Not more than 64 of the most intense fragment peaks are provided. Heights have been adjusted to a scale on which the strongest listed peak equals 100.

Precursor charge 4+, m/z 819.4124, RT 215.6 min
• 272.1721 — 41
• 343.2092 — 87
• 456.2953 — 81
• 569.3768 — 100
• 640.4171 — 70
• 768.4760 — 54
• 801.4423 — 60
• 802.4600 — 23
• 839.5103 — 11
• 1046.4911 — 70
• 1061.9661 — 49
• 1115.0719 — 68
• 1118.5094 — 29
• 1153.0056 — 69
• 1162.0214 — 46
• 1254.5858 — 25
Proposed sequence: SRNEPFESVPMANDHPDQAISLAQALLAPR
Confidence: fairly high, 90%
Other candidates: none in contention
Modified residues: none
Chemical formula: C141H224N42O46S
Theoretical neutral mass: 3273.6201 Da
Share of listed intensity explained: 80%
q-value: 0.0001
Protein match: Alpha-1,4-glucan:maltose-1-phosphate maltosyltransferase (glgE, A5W1C6)
Protein positions: 2-31
Residues whose order the peaks leave open: S1-V9, P10-A19, P29-R30
Identified fragments: 272.1721: y2+, 343.2092: y3+, 456.2953: y4+, 569.3768: y5+, 640.4171: y6+, 768.4760: y7+, 839.5103: y8+, 1115.0719: y21++, 1046.4911: b9+, 1061.9661: b19++, 1118.5094: b20++, 1162.0214: b21++

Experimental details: Sampled organism(s): Pseudomonas putida KT2440. Experimental condition: strain: PaW85 (KT2440 isogenic); material: whole cells; genotype: wild type; medium: M9 glucose + casamino acids; time: mid-log phase. Protease used: trypsin. Spectra were acquired on LTQ Orbitrap XL.